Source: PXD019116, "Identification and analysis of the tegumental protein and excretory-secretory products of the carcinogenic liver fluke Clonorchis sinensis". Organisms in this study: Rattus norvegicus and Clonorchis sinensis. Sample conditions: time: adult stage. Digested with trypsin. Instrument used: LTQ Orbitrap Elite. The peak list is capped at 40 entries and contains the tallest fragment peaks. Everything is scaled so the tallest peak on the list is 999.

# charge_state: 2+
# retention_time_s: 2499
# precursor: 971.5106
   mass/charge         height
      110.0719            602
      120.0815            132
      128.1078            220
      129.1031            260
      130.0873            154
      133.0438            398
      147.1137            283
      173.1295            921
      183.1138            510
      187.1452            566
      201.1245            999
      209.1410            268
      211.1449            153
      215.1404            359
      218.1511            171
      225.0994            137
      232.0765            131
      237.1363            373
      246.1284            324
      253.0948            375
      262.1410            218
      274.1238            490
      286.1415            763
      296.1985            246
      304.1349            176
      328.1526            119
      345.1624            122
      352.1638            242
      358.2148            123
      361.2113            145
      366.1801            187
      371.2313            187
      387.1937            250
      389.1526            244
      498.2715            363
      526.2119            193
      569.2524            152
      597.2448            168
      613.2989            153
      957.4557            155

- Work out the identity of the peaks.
  y(1) 147.1137, y(2) 262.1410, y(3) 361.2113, y(4) 498.2715, y(5) 613.2989, y(8) 957.4557, b(2) 201.1245, b(4) 371.2313, y(1)-H2O 129.1031, y(1)-NH3 130.0873, b(2)-H2O 183.1138, b(3)-H2O 296.1985, a(2) 173.1295, int. TL-CO 187.1452, int. HV-CO 209.1410, int. TL 215.1404, int. DH-CO 225.0994, int. AC[Carbamidomethyl] 232.0765, int. HV 237.1363, int. LC[Carbamidomethyl]-CO 246.1284, int. DH 253.0948, int. LC[Carbamidomethyl] 274.1238, int. LGD 286.1415, int. LAC[Carbamidomethyl] 345.1624, int. DHV 352.1638, int. LDH 366.1801, int. DLC[Carbamidomethyl] 389.1526, int. C[Carbamidomethyl]LDH 526.2119, imm H 110.0719, imm C(cam) 133.0438

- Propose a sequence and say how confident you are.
  VTLGDLC[Carbamidomethyl]LLAC[Carbamidomethyl]LDHVDK
Confidence in the match: firm, 99%

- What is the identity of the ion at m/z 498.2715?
  The peak at m/z 498.2715 comes from y(4), that is, the last 4 residues (HVDK), charge 1+.